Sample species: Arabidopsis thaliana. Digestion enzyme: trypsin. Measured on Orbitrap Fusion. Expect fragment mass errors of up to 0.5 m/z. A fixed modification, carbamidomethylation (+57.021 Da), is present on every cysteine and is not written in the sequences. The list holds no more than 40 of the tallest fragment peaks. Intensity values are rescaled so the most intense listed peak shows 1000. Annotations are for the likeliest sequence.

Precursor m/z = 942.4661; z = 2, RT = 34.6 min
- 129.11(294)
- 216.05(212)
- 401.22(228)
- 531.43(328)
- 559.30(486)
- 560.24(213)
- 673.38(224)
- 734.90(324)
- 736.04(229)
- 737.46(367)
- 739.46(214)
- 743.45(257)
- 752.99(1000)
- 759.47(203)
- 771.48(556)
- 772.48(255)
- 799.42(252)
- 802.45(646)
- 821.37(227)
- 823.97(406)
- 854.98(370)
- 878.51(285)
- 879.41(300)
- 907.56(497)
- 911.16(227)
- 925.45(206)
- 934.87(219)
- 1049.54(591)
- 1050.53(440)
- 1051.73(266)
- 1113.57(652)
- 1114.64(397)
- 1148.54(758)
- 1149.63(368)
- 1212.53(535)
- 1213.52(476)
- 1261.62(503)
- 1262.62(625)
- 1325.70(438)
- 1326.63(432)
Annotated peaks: 1113.57 is y9+, 1212.53 is y10+ +V, 1325.70 is y11+ +I, 216.05 is b2+ +SK, 559.30 is b5+ +DEV, 771.48 is b7+ +IV, 743.45 is a7+, 560.24 is b5+ M+1, 772.48 is b7+ M+1, 1114.64 is y9+ M+1, 1213.52 is y10+ M+1, 1326.63 is y11+ M+1
Call: SKDEVIVNEQSGYLM(ox)R [high, 90%]
Monoisotopic mass: 1882.9095 Da
Error: +4.3 ppm
Share of listed intensity explained: 32%
Bonds covered: 4 of 15
Precursor neutral mass: 1882.918 Da
Order not shown by the fragments: S1-K2, D3-V5, N8-R16